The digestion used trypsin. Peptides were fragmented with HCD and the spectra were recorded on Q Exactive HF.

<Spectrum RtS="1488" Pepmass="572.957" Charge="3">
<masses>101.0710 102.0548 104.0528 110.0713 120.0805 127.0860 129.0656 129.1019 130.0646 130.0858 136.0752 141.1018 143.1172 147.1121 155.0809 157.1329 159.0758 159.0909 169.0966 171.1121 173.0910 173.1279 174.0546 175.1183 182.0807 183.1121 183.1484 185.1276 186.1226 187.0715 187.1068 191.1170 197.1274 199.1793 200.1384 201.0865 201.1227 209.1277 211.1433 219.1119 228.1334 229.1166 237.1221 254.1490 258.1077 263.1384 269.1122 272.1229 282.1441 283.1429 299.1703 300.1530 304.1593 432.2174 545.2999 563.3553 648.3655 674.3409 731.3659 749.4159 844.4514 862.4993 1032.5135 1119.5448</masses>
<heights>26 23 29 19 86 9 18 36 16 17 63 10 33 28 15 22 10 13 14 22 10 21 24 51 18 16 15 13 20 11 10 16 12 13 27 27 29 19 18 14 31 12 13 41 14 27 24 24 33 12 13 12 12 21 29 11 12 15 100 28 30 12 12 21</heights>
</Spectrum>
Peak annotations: 101.0710 a2, 102.0548 imm. E, 104.0528 imm. M, 129.0656 b2, 175.1183 y1, 200.1384 a3, 228.1334 b3, 272.1229 internal-AEA, 282.1441 internal-VAE-H2O, 299.1703 b4, 300.1530 internal-VAE, 304.1593 y2, 432.2174 y3, 545.2999 y4, 674.3409 y5, 731.3659 y6, 844.4514 y7, 1032.5135 y9, 1119.5448 y10
Peptide call: GAVAEAVSGMLGELQER - very high
Modifications: none; Molecular formula: C71H121N21O26S; Calculated monoisotopic mass: 1715.8512 Da; Matched intensity: 36%; Bonds covered: 12 of 16; Order not fixed by the main ion series: G1-A2, E5-V7, G9-M10